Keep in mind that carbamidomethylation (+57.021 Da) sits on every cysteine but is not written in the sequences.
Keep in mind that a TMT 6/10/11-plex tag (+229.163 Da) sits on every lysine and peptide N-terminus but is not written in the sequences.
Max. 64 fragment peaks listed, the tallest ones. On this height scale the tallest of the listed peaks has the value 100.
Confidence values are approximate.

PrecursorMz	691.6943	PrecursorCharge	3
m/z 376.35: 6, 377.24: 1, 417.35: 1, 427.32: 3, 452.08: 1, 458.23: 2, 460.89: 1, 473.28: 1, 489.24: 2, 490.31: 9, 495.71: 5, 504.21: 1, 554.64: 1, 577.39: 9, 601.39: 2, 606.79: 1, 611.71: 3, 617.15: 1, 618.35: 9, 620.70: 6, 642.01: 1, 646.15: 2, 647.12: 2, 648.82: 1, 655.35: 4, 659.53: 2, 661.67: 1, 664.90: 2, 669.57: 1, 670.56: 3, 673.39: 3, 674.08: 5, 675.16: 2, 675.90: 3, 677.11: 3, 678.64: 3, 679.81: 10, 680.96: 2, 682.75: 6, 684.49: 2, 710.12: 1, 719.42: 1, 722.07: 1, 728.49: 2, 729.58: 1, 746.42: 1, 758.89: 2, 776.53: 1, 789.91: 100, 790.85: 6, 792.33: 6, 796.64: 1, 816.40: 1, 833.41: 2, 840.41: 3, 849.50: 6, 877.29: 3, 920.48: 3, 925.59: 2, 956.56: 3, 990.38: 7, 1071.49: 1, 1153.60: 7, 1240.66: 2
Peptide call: AADQFDLYSSQQNK
P(correct): 99%
Chemical formula: C85[13C]8H143N21[15N]2O30
Theoretical neutral mass: 2072.0580 Da
Error: +1.5 ppm
Share of listed intensity explained: 28%
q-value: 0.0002
Source protein: UPF0461 protein C5orf24 homolog (Q80X32)
Protein positions: 28-41
Observed mass: 2072.061 Da
Fragment ions:
y(1)	376.35
y(2)	490.31
y(3)	618.35
y(5)	833.41
y(6)	920.48
b(6)	877.29
b(7)	990.38
b(7)++	495.71
b(8)	1153.60
b(8)++	577.39
b(9)++	620.70
b(12)++	792.33
y(3)-NH3	601.39
b(10)-H2O++	655.35
b(13)-H2O++	840.41
y(1) 13C	377.24

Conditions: Organism(s): Mus musculus. Proteins were subjected to digestion with trypsin. These are CID spectra acquired on Orbitrap Fusion Lumos. Expect fragment mass errors of up to 0.5 m/z.